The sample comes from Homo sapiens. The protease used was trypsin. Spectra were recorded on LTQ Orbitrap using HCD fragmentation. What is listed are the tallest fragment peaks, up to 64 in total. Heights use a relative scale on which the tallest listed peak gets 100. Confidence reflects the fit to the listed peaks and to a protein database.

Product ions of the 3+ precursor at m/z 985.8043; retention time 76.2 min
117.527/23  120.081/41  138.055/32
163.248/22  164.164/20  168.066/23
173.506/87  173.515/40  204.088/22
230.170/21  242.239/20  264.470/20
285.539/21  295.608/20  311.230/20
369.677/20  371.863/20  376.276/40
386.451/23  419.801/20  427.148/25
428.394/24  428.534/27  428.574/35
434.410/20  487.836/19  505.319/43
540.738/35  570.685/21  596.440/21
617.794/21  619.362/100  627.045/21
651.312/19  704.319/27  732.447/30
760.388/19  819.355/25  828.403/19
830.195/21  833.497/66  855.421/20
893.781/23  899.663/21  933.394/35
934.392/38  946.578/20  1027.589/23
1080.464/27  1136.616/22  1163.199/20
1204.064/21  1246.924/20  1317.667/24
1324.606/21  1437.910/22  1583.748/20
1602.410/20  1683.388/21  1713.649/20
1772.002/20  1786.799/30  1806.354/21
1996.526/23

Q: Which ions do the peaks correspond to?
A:
y1 +K(+229.16): 376.28
y2 +E: 505.32
y3 +N: 619.36
y4 +L: 732.45
y5 +T: 833.50
y6 +L: 946.58
b4: 704.32
b5 +D: 819.36
b6 +N: 933.39
b7 +F: 1080.46
imm(F): 120.08
whole tag: 230.17
b6 M+1: 934.39

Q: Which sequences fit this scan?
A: {"(+229.16)-DNMNDNFLEGEEENELTLNEK(+229.16)": "99%"}